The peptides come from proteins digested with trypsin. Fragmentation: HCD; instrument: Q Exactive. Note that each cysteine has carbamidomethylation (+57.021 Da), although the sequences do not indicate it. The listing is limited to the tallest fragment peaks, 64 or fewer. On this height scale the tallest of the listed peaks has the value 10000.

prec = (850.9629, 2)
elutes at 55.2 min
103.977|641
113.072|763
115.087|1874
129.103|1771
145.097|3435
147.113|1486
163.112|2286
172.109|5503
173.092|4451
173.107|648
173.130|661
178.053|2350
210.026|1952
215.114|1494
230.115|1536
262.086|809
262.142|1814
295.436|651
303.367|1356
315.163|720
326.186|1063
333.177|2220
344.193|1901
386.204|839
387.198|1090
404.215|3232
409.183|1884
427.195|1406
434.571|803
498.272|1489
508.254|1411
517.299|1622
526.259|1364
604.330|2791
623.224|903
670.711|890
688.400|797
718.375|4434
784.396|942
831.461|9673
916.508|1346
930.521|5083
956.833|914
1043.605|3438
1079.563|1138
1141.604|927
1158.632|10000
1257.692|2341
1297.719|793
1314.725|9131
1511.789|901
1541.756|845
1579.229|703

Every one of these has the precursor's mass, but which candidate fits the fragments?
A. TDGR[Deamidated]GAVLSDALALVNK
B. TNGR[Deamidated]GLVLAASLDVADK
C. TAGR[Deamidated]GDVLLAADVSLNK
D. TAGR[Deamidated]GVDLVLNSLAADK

TAGR[Deamidated]GVDLVLNSLAADK, listed as D. b and y ions matched: 4 for A, 3 for B, 10 for C and 18 for D.

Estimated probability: 90%
Peak labels:
* 1158.632 = y11
* 831.461 = y8
* 1314.725 = y13
* 930.521 = y9
* 173.092 = b2
* 718.375 = y7
* 1043.605 = y10
* 145.097 = a2
* 404.215 = y4
* 604.330 = y6
* 1257.692 = y12
* 333.177 = y3
* 262.142 = y2
* 129.103 = y1-18
* 517.299 = y5
* 230.115 = b3
* 215.114 = internal GR[Deamidated]
* 147.113 = y1
* 427.195 = b5-17
* 526.259 = b6-17
* 387.198 = b4
* 1141.604 = y11-17
* 1511.789 = y15-17
* 386.204 = b8^2
* 1297.719 = b13
* 315.163 = y3-18